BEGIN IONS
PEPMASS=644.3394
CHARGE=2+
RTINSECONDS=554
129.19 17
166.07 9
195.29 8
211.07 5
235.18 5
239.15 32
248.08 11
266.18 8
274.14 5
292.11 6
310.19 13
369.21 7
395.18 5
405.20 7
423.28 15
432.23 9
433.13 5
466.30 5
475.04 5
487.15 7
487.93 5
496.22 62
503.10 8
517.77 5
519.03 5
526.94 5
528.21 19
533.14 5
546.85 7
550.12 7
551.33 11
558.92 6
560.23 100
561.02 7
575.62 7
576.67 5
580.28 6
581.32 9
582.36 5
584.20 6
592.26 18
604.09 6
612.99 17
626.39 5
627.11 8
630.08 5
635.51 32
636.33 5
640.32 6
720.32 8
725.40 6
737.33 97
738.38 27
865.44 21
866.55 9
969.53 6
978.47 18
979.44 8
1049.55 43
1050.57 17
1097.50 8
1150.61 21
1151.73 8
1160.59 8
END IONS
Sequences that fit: {"HTALKPHAC[Carbamidomethyl]PR": "very high, 99%"}
Modifications: carbamidomethylation on C9
Elemental formula: C55H90N20O14S
Monoisotopic mass: 1286.6666 Da
Precursor error: -1.8 ppm
Bonds covered: 8 of 10
What each peak is:
- y6, 737.33
- y9, 1049.55
- b2, 239.15
- p-18^2+, 635.51
- y6 iso1, 738.38
- y10, 1150.61
- y7, 865.44
- y8, 978.47
- y9 iso1, 1050.57
- b4, 423.28
- b3, 310.19
- b5, 551.33
- y7 iso1, 866.55
- y3, 432.23
- y8 iso1, 979.44
- y6-17, 720.32
- y10 iso1, 1151.73
- y4, 503.10
- y6^2+, 369.21
- b4-18, 405.20
- y5, 640.32
- b3-18, 292.11
- a4, 395.18
- a2, 211.07

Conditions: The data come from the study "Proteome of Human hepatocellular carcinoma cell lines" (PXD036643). The specimen is from Homo sapiens. Sample conditions: run type: fraction series; strain: HCCLM3; material: cultured cells; health: hepatocellular carcinoma; medium: DMEM with 10% fetal bovine serum; extract: whole-cell lysate tryptic peptides, high-pH reversed-phase fractionated; fraction: 4. Cleaved with trypsin. Mass spectrometer Q Exactive HF, fragmentation HCD. The fragment scans are low resolution (about ±0.5 m/z).